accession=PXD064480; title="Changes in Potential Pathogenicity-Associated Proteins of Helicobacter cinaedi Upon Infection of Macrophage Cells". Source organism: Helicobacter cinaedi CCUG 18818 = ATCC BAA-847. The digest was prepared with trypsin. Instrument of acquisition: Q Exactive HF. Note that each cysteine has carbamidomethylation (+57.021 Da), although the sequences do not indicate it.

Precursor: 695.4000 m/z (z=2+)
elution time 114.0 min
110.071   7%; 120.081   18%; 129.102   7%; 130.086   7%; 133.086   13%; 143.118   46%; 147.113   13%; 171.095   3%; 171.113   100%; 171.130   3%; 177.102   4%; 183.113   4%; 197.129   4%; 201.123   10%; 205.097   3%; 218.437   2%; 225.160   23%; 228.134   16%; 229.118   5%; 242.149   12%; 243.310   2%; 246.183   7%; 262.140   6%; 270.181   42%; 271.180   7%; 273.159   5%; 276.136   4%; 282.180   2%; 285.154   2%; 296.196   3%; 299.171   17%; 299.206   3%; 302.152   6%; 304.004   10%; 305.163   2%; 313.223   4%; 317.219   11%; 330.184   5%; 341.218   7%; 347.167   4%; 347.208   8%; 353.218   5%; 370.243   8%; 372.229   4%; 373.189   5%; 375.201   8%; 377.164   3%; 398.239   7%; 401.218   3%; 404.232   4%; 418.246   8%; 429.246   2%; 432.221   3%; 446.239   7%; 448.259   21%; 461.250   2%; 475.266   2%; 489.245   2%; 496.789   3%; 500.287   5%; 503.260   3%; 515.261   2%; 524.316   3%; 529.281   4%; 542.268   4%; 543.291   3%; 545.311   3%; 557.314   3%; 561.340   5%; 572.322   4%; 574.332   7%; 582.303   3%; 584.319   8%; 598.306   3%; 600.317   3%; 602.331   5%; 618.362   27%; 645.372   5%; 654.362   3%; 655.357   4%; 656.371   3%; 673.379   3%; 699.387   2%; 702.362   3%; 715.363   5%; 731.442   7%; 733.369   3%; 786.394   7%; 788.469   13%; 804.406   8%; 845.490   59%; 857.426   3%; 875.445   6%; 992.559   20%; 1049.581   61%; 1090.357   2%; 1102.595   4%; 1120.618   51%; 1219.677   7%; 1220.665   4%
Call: VAVAGFGGLGLMAVK, very strong, 99%
Mods: none
Elemental formula: C64H108N16O16S
Calculated monoisotopic mass: 1388.7850 Da
Precursor mass error: +0.3 ppm
Bonds covered: 13 of 14
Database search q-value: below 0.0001
Protein match: GroES-like protein (HCBAA847_0027, A0AAI8QFU9)
Neutral mass: 1388.785 Da
Annotation:
- y1, 147.113
- y2, 246.183
- y3, 317.219
- y4, 448.259
- y5, 561.340
- y6, 618.362
- y7, 731.442
- y8, 788.469
- y9, 845.490
- y10, 992.559
- y11, 1049.581
- y12, 1120.618
- y13, 1219.677
- b2, 171.113
- b3, 270.181
- b4, 341.218
- b5, 398.239
- b6, 545.311
- b7, 602.331
- y1-H2O, 129.102
- y1-NH3, 130.086
- y3-H2O, 299.206
- b7-H2O, 584.319
- a2, 143.118
- a4, 313.223
- a5, 370.243
- a7, 574.332
- internal-GF-CO, 177.102
- internal-GF, 205.097
- internal-VAG, 228.134
- internal-AVA, 242.149
- internal-AGF, 276.136
- internal-GGLG, 285.154
- internal-AVAG, 299.171
- internal-GLM, 302.152
- internal-GLMA, 373.189
- internal-VAGF, 375.201
- imm. F, 120.081